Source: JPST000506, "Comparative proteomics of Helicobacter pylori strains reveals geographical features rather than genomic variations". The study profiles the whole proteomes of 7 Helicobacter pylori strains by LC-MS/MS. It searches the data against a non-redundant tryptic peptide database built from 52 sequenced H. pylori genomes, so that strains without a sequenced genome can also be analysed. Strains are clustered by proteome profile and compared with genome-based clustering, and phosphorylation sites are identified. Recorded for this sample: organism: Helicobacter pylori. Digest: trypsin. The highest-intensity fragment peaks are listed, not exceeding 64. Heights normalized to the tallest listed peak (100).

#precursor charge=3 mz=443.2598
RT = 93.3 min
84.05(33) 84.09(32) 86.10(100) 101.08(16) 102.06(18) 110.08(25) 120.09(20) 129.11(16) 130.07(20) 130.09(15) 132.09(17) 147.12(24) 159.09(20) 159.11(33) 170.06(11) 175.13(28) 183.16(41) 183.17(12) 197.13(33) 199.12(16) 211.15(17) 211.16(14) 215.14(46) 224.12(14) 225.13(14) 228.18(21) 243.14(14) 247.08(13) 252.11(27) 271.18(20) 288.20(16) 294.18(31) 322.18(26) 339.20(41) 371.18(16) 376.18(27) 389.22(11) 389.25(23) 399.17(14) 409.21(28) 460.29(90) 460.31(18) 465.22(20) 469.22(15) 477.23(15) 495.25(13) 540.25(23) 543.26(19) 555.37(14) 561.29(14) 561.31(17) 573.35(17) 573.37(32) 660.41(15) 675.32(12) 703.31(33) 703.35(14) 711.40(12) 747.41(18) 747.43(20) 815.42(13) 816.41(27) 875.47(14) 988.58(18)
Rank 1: ELPLQSSIATLR, secure, 99%
Modified residues: none | Chemical formula: C58H102N16O19 | Calculated mass: 1326.7507 Da | Bond coverage: 9 of 11 | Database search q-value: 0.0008 | Precursor neutral mass: 1326.758 Da | Residues whose order the peaks leave open: E1-L2, L11-R12
Identified fragments: a2 at 215.14; b2-H2O at 225.13; b2 at 243.14; y2-NH3 at 271.18; y2 at 288.20; b3-H2O at 322.18; int PLQ at 339.20; y3 at 389.25; y4 at 460.29; y5-H2O at 555.37; y5 at 573.37; y6 at 660.41; y7 at 747.43; y8 at 875.47; y9 at 988.58